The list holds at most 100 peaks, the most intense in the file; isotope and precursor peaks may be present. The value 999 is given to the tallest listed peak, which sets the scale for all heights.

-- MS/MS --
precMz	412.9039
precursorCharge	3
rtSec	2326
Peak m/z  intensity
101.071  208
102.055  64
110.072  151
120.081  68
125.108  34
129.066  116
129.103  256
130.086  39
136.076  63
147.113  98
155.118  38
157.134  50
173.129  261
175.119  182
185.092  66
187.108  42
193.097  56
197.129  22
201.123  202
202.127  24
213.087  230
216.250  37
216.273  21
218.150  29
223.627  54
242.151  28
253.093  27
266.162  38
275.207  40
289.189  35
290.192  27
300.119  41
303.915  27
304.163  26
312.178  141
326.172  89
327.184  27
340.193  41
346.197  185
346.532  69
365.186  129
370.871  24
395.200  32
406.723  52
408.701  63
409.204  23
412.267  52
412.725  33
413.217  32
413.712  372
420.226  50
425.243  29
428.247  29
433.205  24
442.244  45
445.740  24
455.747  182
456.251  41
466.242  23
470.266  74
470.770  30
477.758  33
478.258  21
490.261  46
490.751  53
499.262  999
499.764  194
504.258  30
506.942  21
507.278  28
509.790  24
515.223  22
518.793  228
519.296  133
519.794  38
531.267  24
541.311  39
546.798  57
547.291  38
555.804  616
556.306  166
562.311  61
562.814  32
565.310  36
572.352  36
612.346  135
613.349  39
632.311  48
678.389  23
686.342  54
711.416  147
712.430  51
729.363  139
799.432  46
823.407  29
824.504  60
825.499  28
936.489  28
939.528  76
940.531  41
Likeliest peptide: LSPDIVAEHKK
Match probability: 0.99
Other possibilities: none
Modified residues: none; Elemental formula: C55H93N15O17; Theoretical neutral mass: 1235.6874 Da; Mass error: +2.0 ppm; Explained intensity: 32%; Bonds covered: 9 of 10; Taxon: Mus musculus; Precursor neutral mass: 1235.690 Da; Order taken from the database: E8-H9
Interpreted peaks: 102.055 immonium E, 110.072 immonium H, 129.103 y1-H2O, 130.086 y1-NH3, 147.113 y1, 173.129 a2, 201.123 b2, 202.127 b2+i, 275.207 y2, 300.119 int SPD, 326.172 int PDI, 346.197 y9³⁺, 346.532 y9³⁺+i, 425.243 int PDIV, 466.242 int AEHK, 470.266 y8²⁺, 470.770 y8²⁺+i, 509.790 y9-H2O²⁺, 518.793 y9²⁺, 519.296 y9²⁺+i, 519.794 y9²⁺+2i, 541.311 y4, 562.311 y10²⁺, 562.814 y10²⁺+i, 612.346 y5, 613.349 y5+i, 678.389 b7-H2O, 711.416 y6, 824.504 y7, 939.528 y8, 940.531 y8+i

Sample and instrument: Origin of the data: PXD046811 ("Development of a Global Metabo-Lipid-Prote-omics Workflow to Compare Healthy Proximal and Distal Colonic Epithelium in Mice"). Sample: Mus musculus. Experimental condition: genotype: wild type; health: healthy. The proteins had been digested by trypsin. The spectra come from Q Exactive HF-X, and fragmentation was by HCD.